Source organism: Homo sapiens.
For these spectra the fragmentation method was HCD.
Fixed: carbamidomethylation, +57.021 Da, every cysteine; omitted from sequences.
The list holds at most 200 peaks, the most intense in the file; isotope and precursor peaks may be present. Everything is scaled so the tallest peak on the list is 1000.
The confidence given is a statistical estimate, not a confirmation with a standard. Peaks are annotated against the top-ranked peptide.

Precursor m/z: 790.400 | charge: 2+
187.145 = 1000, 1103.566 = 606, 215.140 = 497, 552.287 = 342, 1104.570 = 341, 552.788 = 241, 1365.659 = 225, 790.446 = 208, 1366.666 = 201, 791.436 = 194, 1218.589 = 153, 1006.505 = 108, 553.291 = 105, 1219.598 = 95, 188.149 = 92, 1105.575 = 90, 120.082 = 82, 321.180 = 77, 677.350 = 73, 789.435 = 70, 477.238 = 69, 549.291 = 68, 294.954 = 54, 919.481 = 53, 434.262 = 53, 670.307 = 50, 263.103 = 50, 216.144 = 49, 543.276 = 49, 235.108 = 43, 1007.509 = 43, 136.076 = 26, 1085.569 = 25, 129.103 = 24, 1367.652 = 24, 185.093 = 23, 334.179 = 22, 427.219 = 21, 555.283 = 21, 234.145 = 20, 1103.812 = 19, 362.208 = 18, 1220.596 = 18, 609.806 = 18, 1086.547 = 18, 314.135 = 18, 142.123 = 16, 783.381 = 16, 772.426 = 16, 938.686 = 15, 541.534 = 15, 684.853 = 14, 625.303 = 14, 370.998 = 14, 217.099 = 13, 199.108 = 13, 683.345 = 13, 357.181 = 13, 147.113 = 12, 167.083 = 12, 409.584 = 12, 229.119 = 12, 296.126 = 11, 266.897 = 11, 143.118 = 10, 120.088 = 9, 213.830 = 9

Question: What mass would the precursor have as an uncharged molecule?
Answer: A neutral mass of 1578.785 Da follows from (m/z − 1.00728) × 2.

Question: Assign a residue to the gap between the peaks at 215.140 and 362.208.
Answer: Gap of 147.068 observed, consistent with residue mass 147.068 for phenylalanine (F).

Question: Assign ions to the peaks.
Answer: y1 +K = 147.113 | y2 +S = 234.145 | y3 +S = 321.180 | y4 +L = 434.262 | y5 +D = 549.291 | y6 +Q = 677.350 | y8 +EL = 919.481 | y9 +S = 1006.505 | y10 +P = 1103.566 | y10++ = 552.287 | y11 +D = 1218.589 | y11++ = 609.806 | y12 +F = 1365.659 | y12++ = 683.345 | b2 +TI = 215.140 | b3 +F = 362.208 | b4 +D = 477.238 | y1-H2O = 129.103 | y7-H2O = 772.426 | y10-H2O = 1085.569 | y10-NH3 = 1086.547 | y10-H2O++ = 543.276 | a2 = 187.145 | internal PS-H2O = 167.083 | internal PS = 185.093 | internal DL = 229.119 | internal FD-CO = 235.108 | internal FD = 263.103 | internal PSE-H2O = 296.126 | internal PSE = 314.135 | internal LQD = 357.181 | internal PSEL = 427.219 | internal PSELQ = 555.283 | internal PSELQD = 670.307 | F immonium = 120.082 | a2 isotope = 188.149 | b2 isotope = 216.144 | y10++ isotope = 552.788 | y10++ 2nd isotope = 553.291 | y9 isotope = 1007.509 | y10 isotope = 1104.570 | y10 2nd isotope = 1105.575 | y11 isotope = 1219.598 | y11 2nd isotope = 1220.596 | y12 isotope = 1366.666

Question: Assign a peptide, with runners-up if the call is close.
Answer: TIFDPSELQDLSSK
Confidence: confident